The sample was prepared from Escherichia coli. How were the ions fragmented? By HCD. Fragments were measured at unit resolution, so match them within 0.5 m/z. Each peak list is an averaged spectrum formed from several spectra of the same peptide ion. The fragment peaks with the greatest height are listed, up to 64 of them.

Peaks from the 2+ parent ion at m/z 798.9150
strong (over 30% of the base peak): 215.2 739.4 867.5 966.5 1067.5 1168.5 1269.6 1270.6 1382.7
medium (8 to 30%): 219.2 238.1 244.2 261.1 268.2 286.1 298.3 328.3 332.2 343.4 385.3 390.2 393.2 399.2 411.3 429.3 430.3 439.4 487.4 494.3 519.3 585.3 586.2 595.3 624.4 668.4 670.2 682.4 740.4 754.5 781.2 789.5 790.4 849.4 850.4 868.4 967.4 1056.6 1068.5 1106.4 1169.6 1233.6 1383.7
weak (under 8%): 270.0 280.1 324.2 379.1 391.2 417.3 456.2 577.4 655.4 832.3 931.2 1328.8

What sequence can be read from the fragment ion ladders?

Precursor record: m/z 798.9150 | charge 2+ | neutral mass 1595.815 Da.

y-ion series, C-terminus onward, starting at 19.018 (water plus a proton):
y 390.2: +371.2 = a gap, not read here
y 519.3: +129.1 = E
y 682.4: +163.1 = Y
y 739.4: +57.0 = G
y 867.5: +128.1 = K/Q
y 966.5: +99.0 = V
y 1067.5: +101.0 = T
y 1168.5: +101.0 = T
y 1269.6: +101.1 = T
y 1382.7: +113.1 = L/I
Beyond the last y ion, up to the whole peptide (MH+): 214.1 = a gap that fits D + V, or L/I + T (order open)

b ladder, read from the N-terminal end, beginning with a proton (1.007):
b2 215.2: +214.2 = a gap that fits D + V, or L/I + T (order open)
b3 328.3: +113.1 = L/I
b4 429.3: +101.0 = T

Result: <gap 214.2>LTTTV(K/Q)GYE<gap 371.2>, incomplete where a mass is shown. L = Leu or Ile.

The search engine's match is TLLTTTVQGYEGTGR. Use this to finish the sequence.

214.2 Da is TL, whose residues add up to 214.132.
371.2 Da is GTGR, whose residues add up to 371.192.
The whole peptide comes to 1595.816 Da, against 1595.815 measured.

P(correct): 99%
What each peak is: 215.2 is b2; 328.3 is b3; 390.2 is y4; 391.2 is y4 13C; 411.3 is b4-H2O; 429.3 is b4; 519.3 is y5; 682.4 is y6; 739.4 is y7; 740.4 is y7 13C; 849.4 is y8-H2O; 850.4 is y8-NH3; 867.5 is y8; 868.4 is y8 13C; 966.5 is y9; 967.4 is y9 13C; 1067.5 is y10; 1068.5 is y10 13C; 1168.5 is y11; 1169.6 is y11 13C; 1269.6 is y12; 1270.6 is y12 13C; 1382.7 is y13; 1383.7 is y13 13C